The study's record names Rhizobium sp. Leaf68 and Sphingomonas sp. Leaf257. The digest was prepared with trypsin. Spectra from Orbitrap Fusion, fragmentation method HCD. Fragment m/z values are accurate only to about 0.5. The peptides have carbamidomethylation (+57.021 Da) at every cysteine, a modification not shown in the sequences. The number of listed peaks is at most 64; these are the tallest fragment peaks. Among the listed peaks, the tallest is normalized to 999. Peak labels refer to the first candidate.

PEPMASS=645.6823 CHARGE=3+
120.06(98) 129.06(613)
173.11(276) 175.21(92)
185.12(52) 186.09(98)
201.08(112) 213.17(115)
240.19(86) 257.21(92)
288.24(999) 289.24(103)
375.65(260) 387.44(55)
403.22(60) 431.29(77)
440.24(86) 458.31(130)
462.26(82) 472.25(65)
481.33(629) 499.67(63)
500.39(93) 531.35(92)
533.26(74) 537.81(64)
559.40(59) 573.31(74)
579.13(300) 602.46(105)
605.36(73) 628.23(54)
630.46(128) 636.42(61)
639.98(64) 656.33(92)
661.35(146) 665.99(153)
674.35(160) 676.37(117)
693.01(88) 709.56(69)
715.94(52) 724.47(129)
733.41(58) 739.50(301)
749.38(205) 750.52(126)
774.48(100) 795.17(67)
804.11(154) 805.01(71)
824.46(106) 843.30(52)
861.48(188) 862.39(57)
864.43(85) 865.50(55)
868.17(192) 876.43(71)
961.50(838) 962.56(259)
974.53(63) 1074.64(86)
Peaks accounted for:
mz,ion
120.06,imm. F
173.11,a2
175.21,y1
201.08,b2
288.24,y2
403.22,y3
431.29,b8 2+
440.24,b4-H2O
458.31,b4
472.25,y8-H2O 2+
481.33,y8 2+
531.35,y4
537.81,y9 2+
579.13,y15 3+
602.46,y5
605.36,b5
630.46,y11 2+
665.99,y12 2+
676.37,b6
733.41,b7
739.50,y13 2+
749.38,y6
750.52,y6 isotope
804.11,y14 2+
824.46,b15 2+
861.48,b8
862.39,b8 isotope
864.43,y7
865.50,y7 isotope
868.17,y15 2+
961.50,y8
962.56,y8 isotope
974.53,b9
1074.64,y9
Top hit: SLKEFAGQLPDFAKDIR
Probability: 0.99
PTMs: none
Bond coverage: 15 of 16
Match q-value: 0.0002
From protein: Alkyl hydroperoxide reductase AhpD (ahpD, A0ABU5LKQ0)
Residues: 2-18
Order not shown by the fragments: S1-L2